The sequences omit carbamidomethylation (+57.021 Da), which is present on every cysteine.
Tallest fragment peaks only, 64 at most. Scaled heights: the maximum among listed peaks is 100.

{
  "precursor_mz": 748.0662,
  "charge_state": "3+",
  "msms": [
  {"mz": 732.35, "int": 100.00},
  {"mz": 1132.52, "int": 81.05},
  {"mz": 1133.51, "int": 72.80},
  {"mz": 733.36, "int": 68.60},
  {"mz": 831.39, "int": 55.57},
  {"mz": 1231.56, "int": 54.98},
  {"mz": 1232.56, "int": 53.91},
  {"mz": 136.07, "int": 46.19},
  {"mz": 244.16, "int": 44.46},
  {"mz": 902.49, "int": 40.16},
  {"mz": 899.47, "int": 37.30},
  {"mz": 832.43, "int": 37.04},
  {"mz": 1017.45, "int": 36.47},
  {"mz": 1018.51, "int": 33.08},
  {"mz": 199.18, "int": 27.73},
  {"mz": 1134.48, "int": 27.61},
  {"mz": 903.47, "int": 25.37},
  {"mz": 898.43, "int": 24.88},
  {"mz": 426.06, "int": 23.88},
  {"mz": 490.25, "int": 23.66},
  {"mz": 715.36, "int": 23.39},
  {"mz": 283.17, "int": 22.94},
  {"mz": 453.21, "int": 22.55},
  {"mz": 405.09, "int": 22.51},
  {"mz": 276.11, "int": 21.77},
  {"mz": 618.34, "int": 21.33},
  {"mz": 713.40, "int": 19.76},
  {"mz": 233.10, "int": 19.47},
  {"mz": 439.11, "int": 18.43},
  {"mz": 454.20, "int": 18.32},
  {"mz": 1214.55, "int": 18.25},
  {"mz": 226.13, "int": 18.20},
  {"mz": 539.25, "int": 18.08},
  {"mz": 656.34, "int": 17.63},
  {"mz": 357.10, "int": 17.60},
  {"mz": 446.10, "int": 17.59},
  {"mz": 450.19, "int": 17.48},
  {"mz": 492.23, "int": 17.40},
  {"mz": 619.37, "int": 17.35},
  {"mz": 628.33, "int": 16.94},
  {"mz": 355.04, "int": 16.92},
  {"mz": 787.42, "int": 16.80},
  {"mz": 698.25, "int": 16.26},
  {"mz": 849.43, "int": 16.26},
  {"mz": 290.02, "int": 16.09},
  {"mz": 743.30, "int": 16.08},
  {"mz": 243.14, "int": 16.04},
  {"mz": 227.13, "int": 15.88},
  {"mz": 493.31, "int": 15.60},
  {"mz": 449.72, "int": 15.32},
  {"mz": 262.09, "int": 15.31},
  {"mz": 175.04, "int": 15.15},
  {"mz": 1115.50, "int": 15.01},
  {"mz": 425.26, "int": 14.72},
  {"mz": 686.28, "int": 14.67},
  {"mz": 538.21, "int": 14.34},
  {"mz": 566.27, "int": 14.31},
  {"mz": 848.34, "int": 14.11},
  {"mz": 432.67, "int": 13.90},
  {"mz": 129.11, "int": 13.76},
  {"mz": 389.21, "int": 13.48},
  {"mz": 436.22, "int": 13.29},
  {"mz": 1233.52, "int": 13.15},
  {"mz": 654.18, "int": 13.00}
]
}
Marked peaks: y1 +R = 175.04, y2 +T = 276.11, y3 +L = 389.21, y4 +T = 490.25, y5 +Q = 618.34, y6 +N = 732.35, y7 +V = 831.39, y8 +A = 902.49, y9 +D = 1017.45, y10 +D = 1132.52, y11 +V = 1231.56, y16++ = 899.47, b4 = 446.10, b6 +PI = 656.34, b8 +NQ = 898.43, b8++ = 449.72, y6-NH3 = 715.36, y10-NH3 = 1115.50, y11-NH3 = 1214.55, b2-H2O = 243.14, a2 = 233.10, a3 = 290.02, a6 = 628.33, immonium Y = 136.07, y7 13C = 832.43, y8 13C = 903.47, y10 13C = 1133.51
Call: YPGKPINQIVDDAVNQTLTR, probability 99%
Calculated mass: 2241.1753 Da | Error: +0.6 ppm | Bonds covered: 14 of 19 | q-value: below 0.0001 | Source protein: Protein-export membrane protein SecF (secF, Q10UU5) | Taxon: Trichodesmium erythraeum | Measured neutral mass: 2241.177 Da

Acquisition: Material from Trichodesmium erythraeum IMS101 was analysed. Sample conditions: strain: IMS101. Cleaved with trypsin. Run on Orbitrap Fusion. The fragment scans are low resolution (about ±0.5 m/z).